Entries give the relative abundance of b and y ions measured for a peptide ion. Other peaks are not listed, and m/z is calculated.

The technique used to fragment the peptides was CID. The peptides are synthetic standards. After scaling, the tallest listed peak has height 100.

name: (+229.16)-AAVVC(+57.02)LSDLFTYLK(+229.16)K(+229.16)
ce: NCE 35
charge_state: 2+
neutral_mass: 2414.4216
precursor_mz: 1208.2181
mz_array: [372.2444,376.2757,471.3128,570.3813,685.9442,730.4119,733.5336,743.4577,786.9737,843.4960,846.6177,923.5311,930.5280,973.0653,1009.6810,1020.5839,1022.5995,1045.5549,1058.1180,1110.7288,1158.6390,1257.7971,1305.7074,1370.8812,1406.7551,1485.9081,1569.8185,1572.9402,1682.9025,1686.0242,1846.0548,1945.1233]
intensity_array: [21.00,9.00,48.00,37.01,18.99,34.01,34.01,3.00,2.00,29.00,30.00,10.00,17.00,5.00,34.01,18.01,5.00,100.00,18.01,52.00,38.99,50.98,28.00,91.02,11.00,25.00,7.00,48.00,10.00,18.99,33.01,24.00]
ann: ["b2","y1","b3","b4","y7(2+)","b5","y2","y8(2+)","y9(2+)","b6","y3","y11(2+)","b7","y12(2+)","y4","b14(2+)","y13(2+)","b8","y14(2+)","y5","b9","y6","b10","y7","b11","y8","b12","y9","b13","y10","y11","y12"]

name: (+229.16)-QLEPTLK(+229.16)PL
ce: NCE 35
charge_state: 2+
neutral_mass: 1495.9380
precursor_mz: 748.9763
mz_array: [358.2288,471.3128,586.4125,600.3555,634.9026,683.4290,699.4966,798.4559,800.5443,897.5970,911.5400,1026.6396,1139.7238,1268.7979]
intensity_array: [15.00,12.00,7.00,50.00,100.00,4.00,3.00,7.00,1.00,50.98,11.00,9.00,13.00,2.00]
ann: ["b1","b2","y3","b3","b7(2+)","b8(2+)","y4","b5","y5","y6","b6","y7","y8","b7"]

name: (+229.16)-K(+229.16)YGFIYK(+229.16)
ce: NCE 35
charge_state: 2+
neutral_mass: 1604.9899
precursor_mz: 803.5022
mz_array: [376.2757,477.7943,534.3363,539.3391,587.4281,615.8680,652.4232,750.4915,799.4915,807.5129,856.5130,954.5813,1019.5764,1067.6654,1230.7288]
intensity_array: [37.01,3.00,15.00,74.02,85.01,11.00,25.00,35.01,2.00,8.00,39.99,37.99,100.00,66.99,50.00]
ann: ["y1","b4(2+)","b5(2+)","y2","b1","b6(2+)","y3","b2","y4","b3","y5","b4","y6","b5","b6"]

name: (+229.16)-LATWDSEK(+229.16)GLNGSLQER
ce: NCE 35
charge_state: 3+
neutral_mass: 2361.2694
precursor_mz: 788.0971
mz_array: [304.1616,343.2543,414.2914,432.2201,487.2567,515.3391,545.3042,632.3362,665.8857,689.3577,695.3926,701.4184,723.9033,730.4069,773.9230,780.4453,803.4006,816.4453,831.4365,837.4668,865.9775,903.4774,909.4935,916.4847,924.4761,966.0356,973.5061,974.9999,1010.5185,1030.0648,1032.5199,1094.5862,1330.7640,1389.7778]
intensity_array: [1.00,8.00,7.00,1.00,4.00,12.00,2.00,3.00,29.00,7.00,17.00,5.00,6.00,5.00,100.00,6.00,5.00,46.00,8.00,11.00,3.00,2.00,10.00,3.00,6.00,7.00,8.00,11.00,30.00,5.00,7.00,33.01,1.00,2.00]
ann: ["y2","b1","b2","y3","y9(2+)","b3","y4","y5","y10(2+)","y6","b8(2+)","b4","b9(2+)","y11(2+)","y12(2+)","b10(2+)","y7","b5","y13(2+)","b11(2+)","b12(2+)","b6","b13(2+)","y8","y14(2+)","b14(2+)","y9","y15(2+)","y16(2+)","b15(2+)","b7","b16(2+)","y10","b8"]

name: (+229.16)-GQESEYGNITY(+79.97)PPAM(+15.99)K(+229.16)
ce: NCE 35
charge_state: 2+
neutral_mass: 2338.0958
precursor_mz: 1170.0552
mz_array: [376.2757,415.2502,523.3112,544.2928,594.3483,631.3249,691.4010,760.3675,788.4538,790.3751,923.4308,980.4523,1031.4834,1094.4952,1132.5311,1207.5792,1245.6152,1308.6270,1359.6581,1416.6796,1551.6566,1579.7429,1648.7094,1795.8175,1816.7992,1963.8346]
intensity_array: [7.00,2.00,3.00,8.00,2.00,4.00,3.00,16.00,100.00,3.00,16.00,7.00,8.00,18.01,13.00,26.00,5.00,15.00,2.00,6.00,68.99,5.00,2.00,3.00,5.00,2.00]
ann: ["y1","b2","y2","b3","y3","b4","y4","b5","y5","y11(2+)","b6","b7","y6","b8","y7","b9","y8","b10","y9","y10","b11","y11","b12","y13","b14","b15"]

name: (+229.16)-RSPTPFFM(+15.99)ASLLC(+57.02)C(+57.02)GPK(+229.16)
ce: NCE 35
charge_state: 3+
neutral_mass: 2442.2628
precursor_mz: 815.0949
mz_array: [376.2757,473.3033,530.3500,605.3181,684.3526,690.3806,691.3456,740.8947,764.8798,797.4366,850.4113,877.4520,957.4673,963.4953,985.9906,1076.5793,1163.6115]
intensity_array: [42.85,42.85,71.44,14.28,42.85,57.13,14.28,71.44,14.28,100.00,85.69,28.56,42.85,57.13,28.56,14.28,14.28]
ann: ["y1","b2","y3","b8(2+)","b10(2+)","y4","y10(2+)","b11(2+)","y11(2+)","b12(2+)","y5","b13(2+)","b14(2+)","y6","y15(2+)","y7","y8"]

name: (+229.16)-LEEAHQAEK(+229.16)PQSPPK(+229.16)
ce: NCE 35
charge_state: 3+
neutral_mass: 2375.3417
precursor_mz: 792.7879
mz_array: [343.2543,376.2757,441.7660,469.2507,472.2969,473.3285,504.7692,569.2905,570.3813,601.3395,620.3949,657.4133,672.3766,684.9162,720.4348,747.9195,784.4641,796.4459,809.4355,852.9935,860.4752,882.5247,888.5121,903.9911,937.4941,953.0333,1008.5312,1017.5546,1137.5737,1239.7825,1439.8622,1494.8317]
intensity_array: [3.00,18.01,1.00,2.00,10.00,11.00,2.00,3.00,34.01,17.00,21.00,17.00,15.00,4.00,11.00,100.00,1.00,1.00,10.00,17.00,17.00,54.00,16.00,16.00,13.00,11.00,9.00,9.00,17.00,2.00,1.00,3.00]
ann: ["b1","y1","y6(2+)","b6(2+)","b2","y2","b7(2+)","b8(2+)","y3","b3","y7(2+)","y4","b4","y8(2+)","y9(2+)","b9(2+)","y10(2+)","b10(2+)","b5","y11(2+)","b11(2+)","y6","y12(2+)","b12(2+)","b6","y13(2+)","b7","y14(2+)","b8","y7","y9","b9"]

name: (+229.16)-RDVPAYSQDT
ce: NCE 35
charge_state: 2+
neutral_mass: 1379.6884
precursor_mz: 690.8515
mz_array: [386.2713,466.2636,501.2982,509.7796,573.8089,600.3667,613.2464,631.3223,768.4565,781.3363,880.4047,931.5199,1018.5519]
intensity_array: [2.00,4.00,18.99,3.00,11.00,9.00,2.00,100.00,3.00,7.00,10.00,5.00,2.00]
ann: ["b1","b6(2+)","b2","b7(2+)","b8(2+)","b3","y5","b9(2+)","b5","y7","y8","b6","b7"]

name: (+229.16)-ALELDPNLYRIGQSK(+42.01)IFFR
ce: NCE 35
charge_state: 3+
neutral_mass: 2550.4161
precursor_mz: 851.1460
mz_array: [414.2914,543.3340,656.4180,771.4450,890.9965,985.5491,1005.0520,1024.5575,1126.1154,1137.6415,1189.1595]
intensity_array: [1.00,3.00,1.00,38.99,100.00,1.00,2.00,1.00,2.00,1.00,1.00]
ann: ["b2","b3","b4","b5","y14(2+)","b15(2+)","y16(2+)","y8","y18(2+)","y9","b18(2+)"]

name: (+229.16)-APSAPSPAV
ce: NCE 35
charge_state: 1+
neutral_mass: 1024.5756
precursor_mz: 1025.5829
mz_array: [286.1761,301.2073,373.2082,398.2601,470.2609,485.2921,541.2980,556.3292,653.3820,725.3828,740.4140,908.5039]
intensity_array: [2.00,8.00,1.00,2.00,27.00,22.00,9.00,79.98,4.00,100.00,54.00,34.01]
ann: ["y3","b1","y4","b2","y5","b3","y6","b4","b5","y8","b6","b8"]

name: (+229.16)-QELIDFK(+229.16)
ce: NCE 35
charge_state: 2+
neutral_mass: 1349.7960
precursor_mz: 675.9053
mz_array: [358.2288,376.2757,487.2714,523.3442,600.3555,638.3711,713.4395,751.4551,828.4664,864.5392,975.5349,993.5818]
intensity_array: [10.00,7.00,23.00,100.00,18.01,18.01,14.00,13.00,87.99,17.00,9.00,18.01]
ann: ["b1","y1","b2","y2","b3","y3","b4","y4","b5","y5","b6","y6"]

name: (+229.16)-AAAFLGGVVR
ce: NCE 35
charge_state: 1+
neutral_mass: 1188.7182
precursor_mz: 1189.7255
mz_array: [372.2444,430.2773,443.2816,487.2987,590.3500,600.3828,703.4340,747.4512,760.4555,817.4769,818.4883,889.5254,916.5453,1015.6138]
intensity_array: [11.00,1.00,27.00,3.00,56.01,3.00,43.99,3.00,28.00,75.98,9.00,6.00,100.00,73.00]
ann: ["b2","y4","b3","y5","b4","y6","b5","y7","b6","b7","y8","y9","b8","b9"]

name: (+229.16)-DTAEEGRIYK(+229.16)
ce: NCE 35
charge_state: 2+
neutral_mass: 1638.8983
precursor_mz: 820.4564
mz_array: [345.1971,376.2757,433.2765,446.2448,494.7485,497.7978,517.2819,539.3391,597.8376,632.8222,646.3245,648.3615,652.4232,775.3671,808.5242,832.3886,865.5457,988.4897,994.5883,1101.5737,1123.6309,1194.6680,1264.6371,1295.7157]
intensity_array: [4.00,4.00,4.00,2.00,2.00,5.00,2.00,4.00,1.00,3.00,8.00,100.00,5.00,11.00,1.00,1.00,14.00,3.00,7.00,1.00,2.00,3.00,3.00,5.00]
ann: ["b1","y1","y5(2+)","b2","b7(2+)","y6(2+)","b3","y2","y8(2+)","b9(2+)","b4","y9(2+)","y3","b5","y4","b6","y5","b7","y6","b8","y7","y8","b9","y9"]